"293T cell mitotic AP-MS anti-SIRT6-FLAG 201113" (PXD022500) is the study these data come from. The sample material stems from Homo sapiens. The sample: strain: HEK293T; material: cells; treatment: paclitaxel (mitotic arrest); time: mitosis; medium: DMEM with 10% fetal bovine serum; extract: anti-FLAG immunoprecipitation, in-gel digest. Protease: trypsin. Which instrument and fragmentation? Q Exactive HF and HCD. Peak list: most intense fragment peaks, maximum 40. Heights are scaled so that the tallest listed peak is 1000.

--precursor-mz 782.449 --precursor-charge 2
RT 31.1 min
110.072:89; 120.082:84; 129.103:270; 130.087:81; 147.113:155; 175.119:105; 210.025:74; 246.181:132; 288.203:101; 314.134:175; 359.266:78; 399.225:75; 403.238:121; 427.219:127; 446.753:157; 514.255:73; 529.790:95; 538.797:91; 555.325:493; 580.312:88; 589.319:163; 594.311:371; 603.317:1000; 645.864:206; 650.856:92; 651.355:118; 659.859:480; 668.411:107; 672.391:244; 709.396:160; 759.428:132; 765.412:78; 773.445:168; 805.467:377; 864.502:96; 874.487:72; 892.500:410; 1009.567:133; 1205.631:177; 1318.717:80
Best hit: [Carbamidomethyl]-RLIDLHSPSEIVK
How sure: 40%
Lower-ranked matches: RLID[Carbamidomethyl]LHSPSEIVK, probability 20%
These differ only in where the modification sits.
Annotation for the leading candidate:
110.072:89 (imm H); 120.082:84 (unknown); 129.103:270 (y1-H2O); 130.087:81 (y1-NH3); 147.113:155 (y1); 175.119:105 (unknown); 210.025:74 (unknown); 246.181:132 (y2); 288.203:101 (unknown); 314.134:175 (PSE internal); 359.266:78 (y3); 399.225:75 (unknown); 403.238:121 (b6^2); 427.219:127 (PSEI internal); 446.753:157 (b7^2); 514.255:73 (unknown); 529.790:95 (b9-H2O^2); 538.797:91 (b9^2); 555.325:493 (b4); 580.312:88 (unknown); 589.319:163 (unknown); 594.311:371 (b10-H2O^2); 603.317:1000 (b10^2); 645.864:206 (unknown); 650.856:92 (b11-H2O^2); 651.355:118 (b11-H2O^2 isotope); 659.859:480 (b11^2); 668.411:107 (b5); 672.391:244 (y6); 709.396:160 (b12^2); 759.428:132 (y7); 765.412:78 (unknown); 773.445:168 (precursor-H2O^2); 805.467:377 (b6); 864.502:96 (a7); 874.487:72 (b7-H2O); 892.500:410 (b7); 1009.567:133 (y9); 1205.631:177 (b10); 1318.717:80 (b11)